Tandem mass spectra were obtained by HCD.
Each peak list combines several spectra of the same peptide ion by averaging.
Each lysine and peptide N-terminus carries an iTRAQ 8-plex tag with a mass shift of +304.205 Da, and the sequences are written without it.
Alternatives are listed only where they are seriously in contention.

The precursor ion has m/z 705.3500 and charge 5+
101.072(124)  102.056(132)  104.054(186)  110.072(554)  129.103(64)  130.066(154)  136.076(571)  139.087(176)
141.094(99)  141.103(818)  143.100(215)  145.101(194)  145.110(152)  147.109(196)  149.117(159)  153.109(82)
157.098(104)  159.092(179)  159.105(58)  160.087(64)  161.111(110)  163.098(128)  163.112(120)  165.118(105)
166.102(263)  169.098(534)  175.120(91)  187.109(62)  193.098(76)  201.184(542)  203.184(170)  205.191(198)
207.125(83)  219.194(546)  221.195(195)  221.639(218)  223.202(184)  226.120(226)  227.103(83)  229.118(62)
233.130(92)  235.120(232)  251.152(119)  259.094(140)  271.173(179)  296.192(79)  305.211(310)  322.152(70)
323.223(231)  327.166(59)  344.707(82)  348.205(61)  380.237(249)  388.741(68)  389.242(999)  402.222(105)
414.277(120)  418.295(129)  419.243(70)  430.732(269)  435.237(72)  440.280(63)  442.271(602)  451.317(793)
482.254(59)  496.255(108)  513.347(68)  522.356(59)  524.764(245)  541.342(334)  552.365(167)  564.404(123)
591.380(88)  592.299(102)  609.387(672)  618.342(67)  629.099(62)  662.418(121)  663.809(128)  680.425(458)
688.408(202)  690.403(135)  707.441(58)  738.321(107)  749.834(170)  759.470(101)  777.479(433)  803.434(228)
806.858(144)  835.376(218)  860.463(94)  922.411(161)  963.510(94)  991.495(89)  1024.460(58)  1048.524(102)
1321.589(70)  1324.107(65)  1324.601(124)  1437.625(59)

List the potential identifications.
1. HVFN[Deamidated]GMGYDGDNISPHLAWDDVPAGTK | 0.99

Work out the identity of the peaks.
104.054 imm(M), 110.072 imm(H), 136.076 imm(Y), 141.103 internal PA-CO, 159.092 imm(W), 169.098 internal PA, 207.125 internal PH-CO, 221.639 b1++, 226.120 internal PAG, 235.120 internal PH, 251.152 internal HL, 271.173 b2++, 296.192 y3-H2O++, 305.211 cleaved tag, 322.152 internal SPH, 327.166 internal PAGT, 344.707 b3++, 348.205 internal PHL, 380.237 y5-H2O++, 389.242 y5++, 402.222 b4++, 414.277 a1, 419.243 internal PHLA, 430.732 b5++, 435.237 internal ISPH, 442.271 b1, 451.317 y1, 496.255 b6++, 513.347 a2, 524.764 b7++, 541.342 b2, 552.365 y2, 591.380 y3-H2O, 609.387 y3, 662.418 y4-H2O, 663.809 b9++, 680.425 y4, 688.408 b3, 749.834 b11++, 759.470 y5-H2O, 777.479 y5, 803.434 b4, 806.858 b12++, 860.463 b5, 963.510 a6, 991.495 b6, 1048.524 b7, 1324.107 b21++, 1324.601 b21++ 13C

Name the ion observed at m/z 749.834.
What appears at m/z 749.834 is b11++, namely the first 11 residues (HVFNGMGYDGD), charge 2+.